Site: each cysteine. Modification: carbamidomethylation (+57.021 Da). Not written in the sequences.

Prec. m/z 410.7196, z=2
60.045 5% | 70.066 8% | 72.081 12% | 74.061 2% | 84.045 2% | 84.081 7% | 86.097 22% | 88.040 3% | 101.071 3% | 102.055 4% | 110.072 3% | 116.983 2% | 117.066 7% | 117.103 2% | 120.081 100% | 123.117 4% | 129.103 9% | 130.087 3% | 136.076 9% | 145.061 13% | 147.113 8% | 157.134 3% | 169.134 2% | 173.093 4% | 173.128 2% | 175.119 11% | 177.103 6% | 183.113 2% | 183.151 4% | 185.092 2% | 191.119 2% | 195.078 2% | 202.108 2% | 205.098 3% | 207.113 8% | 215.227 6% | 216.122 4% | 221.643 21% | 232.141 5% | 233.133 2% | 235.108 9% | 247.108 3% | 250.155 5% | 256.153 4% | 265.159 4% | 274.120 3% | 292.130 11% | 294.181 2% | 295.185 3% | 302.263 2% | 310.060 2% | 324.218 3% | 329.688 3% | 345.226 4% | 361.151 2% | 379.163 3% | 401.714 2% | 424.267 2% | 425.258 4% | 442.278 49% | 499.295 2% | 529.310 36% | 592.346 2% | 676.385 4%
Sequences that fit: {"SGFSPIGR": "99%"}
PTMs: none; Calculated mass: 819.4239 Da; Backbone bonds with an ion: 6 of 7; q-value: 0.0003; Protein: peptidylprolyl isomerase (Esi_0074_0004, D8LSI0); Protein positions: 213-220; Protein's organism: Ectocarpus siliculosus; Order taken from the database: S1-G2
Interpreted peaks:
60.045 5% a1 | 70.066 8% imm. P | 72.081 12% unassigned | 74.061 2% unassigned | 84.045 2% unassigned | 84.081 7% unassigned | 86.097 22% imm. L/I | 88.040 3% unassigned | 101.071 3% unassigned | 102.055 4% unassigned | 110.072 3% unassigned | 116.983 2% unassigned | 117.066 7% a2 | 117.103 2% unassigned | 120.081 100% imm. F | 123.117 4% unassigned | 129.103 9% unassigned | 130.087 3% unassigned | 136.076 9% unassigned | 145.061 13% b2 | 147.113 8% unassigned | 157.134 3% unassigned | 169.134 2% unassigned | 173.093 4% unassigned | 173.128 2% unassigned | 175.119 11% y1 | 177.103 6% internal GF-CO | 183.113 2% unassigned | 183.151 4% unassigned | 185.092 2% internal SP | 191.119 2% unassigned | 195.078 2% unassigned | 202.108 2% unassigned | 205.098 3% internal GF | 207.113 8% internal FS-CO | 215.227 6% unassigned | 216.122 4% unassigned | 221.643 21% y4²⁺ | 232.141 5% y2 | 233.133 2% unassigned | 235.108 9% internal FS | 247.108 3% unassigned | 250.155 5% unassigned | 256.153 4% y5-H2O²⁺ | 265.159 4% y5²⁺ | 274.120 3% b3-H2O | 292.130 11% b3 | 294.181 2% unassigned | 295.185 3% unassigned | 302.263 2% unassigned | 310.060 2% unassigned | 324.218 3% unassigned | 329.688 3% y6-H2O²⁺ | 345.226 4% y3 | 361.151 2% b4-H2O | 379.163 3% b4 | 401.714 2% prec-H2O²⁺ | 424.267 2% y4-H2O | 425.258 4% unassigned | 442.278 49% y4 | 499.295 2% unassigned | 529.310 36% y5 | 592.346 2% unassigned | 676.385 4% y6

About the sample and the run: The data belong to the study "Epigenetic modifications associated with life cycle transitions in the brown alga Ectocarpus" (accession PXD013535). The sample was sourced from Ectocarpus siliculosus. The sample: strain: Ec32; material: histones from isolated nuclei; extract: acid-extracted histones, SDS-PAGE gel band, protease digest. The digesting enzyme was trypsin. Acquired on Q Exactive HF-X with HCD.